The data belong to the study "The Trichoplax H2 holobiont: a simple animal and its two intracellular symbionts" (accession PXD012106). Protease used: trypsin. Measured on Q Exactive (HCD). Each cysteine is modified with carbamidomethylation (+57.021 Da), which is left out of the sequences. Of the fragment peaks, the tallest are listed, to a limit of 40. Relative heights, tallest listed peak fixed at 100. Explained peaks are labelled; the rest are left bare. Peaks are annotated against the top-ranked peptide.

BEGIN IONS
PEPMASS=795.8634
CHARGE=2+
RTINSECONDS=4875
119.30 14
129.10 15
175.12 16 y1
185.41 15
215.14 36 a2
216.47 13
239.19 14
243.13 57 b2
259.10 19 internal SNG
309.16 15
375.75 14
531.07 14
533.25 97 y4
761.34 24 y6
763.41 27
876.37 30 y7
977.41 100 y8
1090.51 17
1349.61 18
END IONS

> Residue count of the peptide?
It contains 14 residues.

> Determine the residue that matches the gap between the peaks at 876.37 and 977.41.
The separation is 101.04, consistent with threonine (T) at residue mass 101.05.

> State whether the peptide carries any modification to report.
None.

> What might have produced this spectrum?
LESNGITDNNPTCR
Posterior probability: 0.99

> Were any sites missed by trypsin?
There are none.

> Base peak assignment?
Assignment for m/z 977.41: y8, i.e. the last 8 residues (TDNNPTCR), charge 1+.

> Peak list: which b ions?
b2.

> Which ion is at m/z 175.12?
That peak, m/z 175.12, is y1: the last residue (R), charge 1+.